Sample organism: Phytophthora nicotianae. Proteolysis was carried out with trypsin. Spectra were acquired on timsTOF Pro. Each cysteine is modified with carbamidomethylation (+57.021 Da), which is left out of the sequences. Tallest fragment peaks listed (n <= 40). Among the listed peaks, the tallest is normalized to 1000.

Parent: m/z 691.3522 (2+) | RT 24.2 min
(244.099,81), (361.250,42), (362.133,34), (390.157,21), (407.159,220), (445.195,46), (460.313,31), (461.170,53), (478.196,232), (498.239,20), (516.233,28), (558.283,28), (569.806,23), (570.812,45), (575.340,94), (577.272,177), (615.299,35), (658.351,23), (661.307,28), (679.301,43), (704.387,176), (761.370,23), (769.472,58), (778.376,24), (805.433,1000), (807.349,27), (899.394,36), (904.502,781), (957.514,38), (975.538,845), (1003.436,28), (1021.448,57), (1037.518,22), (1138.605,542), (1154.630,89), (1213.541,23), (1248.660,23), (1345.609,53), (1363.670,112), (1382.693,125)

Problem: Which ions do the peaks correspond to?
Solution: 361.250: y3 +ITK; 460.313: y4 +V; 575.340: y5 +D; 704.387: y6 +E; 805.433: y7 +T; 904.502: y8 +V; 975.538: y9 +A; 1138.605: y10 +Y; 569.806: y10^2+; 407.159: b3 +DQY; 478.196: b4 +A; 577.272: b5 +V; 807.349: b7 +TE; 1021.448: b9 +DV; 1248.660: y11-H2O; 461.170: b4-NH3; 1003.436: b9-H2O; 445.195: internal-VTED

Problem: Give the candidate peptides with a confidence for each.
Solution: DQYAVTEDVITK
Probability: 99%